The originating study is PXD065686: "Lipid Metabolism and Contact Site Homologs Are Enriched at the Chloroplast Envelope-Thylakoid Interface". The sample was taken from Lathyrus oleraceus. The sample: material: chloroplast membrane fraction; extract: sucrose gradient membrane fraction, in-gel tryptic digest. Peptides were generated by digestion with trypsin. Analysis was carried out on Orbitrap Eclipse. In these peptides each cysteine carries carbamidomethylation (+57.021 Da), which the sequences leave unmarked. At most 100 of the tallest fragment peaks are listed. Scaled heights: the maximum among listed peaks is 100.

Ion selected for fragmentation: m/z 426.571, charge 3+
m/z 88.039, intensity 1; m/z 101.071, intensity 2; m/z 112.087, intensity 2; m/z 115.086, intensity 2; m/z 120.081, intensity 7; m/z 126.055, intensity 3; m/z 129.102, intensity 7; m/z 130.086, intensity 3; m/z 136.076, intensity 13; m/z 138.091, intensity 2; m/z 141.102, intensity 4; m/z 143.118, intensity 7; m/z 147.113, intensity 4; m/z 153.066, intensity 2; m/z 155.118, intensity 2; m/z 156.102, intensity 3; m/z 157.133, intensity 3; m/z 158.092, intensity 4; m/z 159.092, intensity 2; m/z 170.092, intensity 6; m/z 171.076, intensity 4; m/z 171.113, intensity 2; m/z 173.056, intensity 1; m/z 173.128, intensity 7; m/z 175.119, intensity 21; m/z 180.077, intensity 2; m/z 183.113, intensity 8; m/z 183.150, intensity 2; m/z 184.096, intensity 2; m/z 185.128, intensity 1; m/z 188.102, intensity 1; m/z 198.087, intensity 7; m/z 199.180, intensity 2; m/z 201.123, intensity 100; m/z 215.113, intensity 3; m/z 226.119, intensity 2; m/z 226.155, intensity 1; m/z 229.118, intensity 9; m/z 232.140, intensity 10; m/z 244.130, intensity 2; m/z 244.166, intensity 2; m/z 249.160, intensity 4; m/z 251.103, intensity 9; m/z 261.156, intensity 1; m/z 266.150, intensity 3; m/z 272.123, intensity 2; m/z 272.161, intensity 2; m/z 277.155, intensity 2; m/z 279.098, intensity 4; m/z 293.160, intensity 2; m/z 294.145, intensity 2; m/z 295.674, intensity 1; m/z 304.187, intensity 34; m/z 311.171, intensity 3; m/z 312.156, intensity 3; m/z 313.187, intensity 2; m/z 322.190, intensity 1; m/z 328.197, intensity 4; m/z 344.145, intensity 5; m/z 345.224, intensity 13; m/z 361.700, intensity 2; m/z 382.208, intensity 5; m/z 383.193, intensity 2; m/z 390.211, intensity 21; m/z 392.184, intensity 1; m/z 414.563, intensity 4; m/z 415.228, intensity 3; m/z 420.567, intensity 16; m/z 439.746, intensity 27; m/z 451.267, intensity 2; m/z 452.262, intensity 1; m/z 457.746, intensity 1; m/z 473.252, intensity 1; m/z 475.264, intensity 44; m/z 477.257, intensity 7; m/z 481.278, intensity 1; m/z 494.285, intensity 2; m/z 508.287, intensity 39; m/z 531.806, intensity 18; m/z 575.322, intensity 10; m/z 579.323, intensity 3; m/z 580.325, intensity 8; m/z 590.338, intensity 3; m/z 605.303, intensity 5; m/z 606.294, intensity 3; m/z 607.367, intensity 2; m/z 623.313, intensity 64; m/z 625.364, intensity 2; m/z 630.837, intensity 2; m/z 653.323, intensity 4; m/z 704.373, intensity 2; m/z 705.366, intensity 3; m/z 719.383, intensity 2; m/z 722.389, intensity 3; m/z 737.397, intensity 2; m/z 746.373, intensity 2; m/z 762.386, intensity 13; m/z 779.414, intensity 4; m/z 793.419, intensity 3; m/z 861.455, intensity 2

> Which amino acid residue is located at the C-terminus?
Arginine, i.e. R.

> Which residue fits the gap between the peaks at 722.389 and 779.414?
The two peaks differ by 57.025; this matches glycine (G), residue mass 57.021.

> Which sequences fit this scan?
QSLAVGDIYRR (prob. 0.99)

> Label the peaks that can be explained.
{"88.039": "D immonium", "101.071": "a1", "112.087": "R-NH3 immonium", "136.076": "Y immonium", "158.092": "y1-NH3", "175.119": "y1", "188.102": "a2", "198.087": "b2-H2O", "272.123": "internal VGD", "272.161": "internal SLA", "295.674": "y4-NH3^2", "304.187": "y4^2", "311.171": "b3-H2O", "312.156": "b3-NH3", "361.700": "y5^2", "382.208": "b4-H2O", "383.193": "b4-NH3", "390.211": "y6^2", "392.184": "internal DIY", "420.567": "prec-H2O^3", "439.746": "y7^2", "475.264": "y8^2", "477.257": "y3-NH3", "481.278": "b5-H2O", "494.285": "y3", "531.806": "y9^2", "575.322": "y10^2", "590.338": "y4-NH3", "607.367": "y4", "653.323": "b7-H2O", "705.366": "y5-NH3", "722.389": "y5", "762.386": "y6-NH3", "779.414": "y6", "861.455": "y7-NH3"}
Likely interfering peptide: DLDYIGR (2+, m/z 426.22): b2 229.118, y2 232.140, b3 344.145, y3 345.224, y4 508.287, y5 623.313